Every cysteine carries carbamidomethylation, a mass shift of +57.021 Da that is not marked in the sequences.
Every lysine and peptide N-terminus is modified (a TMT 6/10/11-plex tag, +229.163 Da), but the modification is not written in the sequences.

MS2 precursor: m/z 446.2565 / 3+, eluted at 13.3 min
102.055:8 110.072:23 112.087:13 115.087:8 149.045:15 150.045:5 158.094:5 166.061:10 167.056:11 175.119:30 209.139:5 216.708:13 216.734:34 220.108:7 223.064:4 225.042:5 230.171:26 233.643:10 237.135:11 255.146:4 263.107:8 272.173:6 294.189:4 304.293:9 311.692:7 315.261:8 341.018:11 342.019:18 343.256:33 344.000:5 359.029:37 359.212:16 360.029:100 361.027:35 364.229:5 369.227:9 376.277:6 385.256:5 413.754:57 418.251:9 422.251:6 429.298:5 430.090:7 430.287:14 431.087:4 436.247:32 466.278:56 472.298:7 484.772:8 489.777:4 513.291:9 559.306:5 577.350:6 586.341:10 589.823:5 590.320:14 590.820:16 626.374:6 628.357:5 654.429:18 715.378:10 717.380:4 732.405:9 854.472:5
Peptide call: ELNERPPPR
Match probability: 99%
Molecular formula: C55[13C]4H98N17[15N]O17; Mass error: +1.1 ppm; Backbone bonds with an ion: 8 of 8; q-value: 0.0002; Taxon: Rattus norvegicus; Observed mass: 1335.748 Da
Fragment annotation:
| m/z | ion |
|---|---|
| 102.06 | immonium E |
| 112.09 | immonium R-NH3 |
| 158.09 | y1-NH3 |
| 175.12 | y1 |
| 230.17 | whole tag |
| 233.64 | y4++ |
| 255.15 | y2-NH3 |
| 272.17 | y2 |
| 311.69 | y5++ |
| 359.21 | b1 |
| 369.23 | y3 |
| 436.25 | b5++ |
| 466.28 | y4 |
| 472.30 | b2 |
| 484.77 | b6++ |
| 489.78 | y8++ |
| 586.34 | b3 |
| 715.38 | b4 |

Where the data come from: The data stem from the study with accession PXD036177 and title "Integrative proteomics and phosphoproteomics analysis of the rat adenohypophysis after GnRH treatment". The material is from Rattus norvegicus. Sample details: material: adenohypophysis; multiplexed conditions: negative control and GnRH (gonadorelin) treated. The enzyme used for digestion was trypsin. MS2 spectra: HCD, acquired on Q Exactive HF.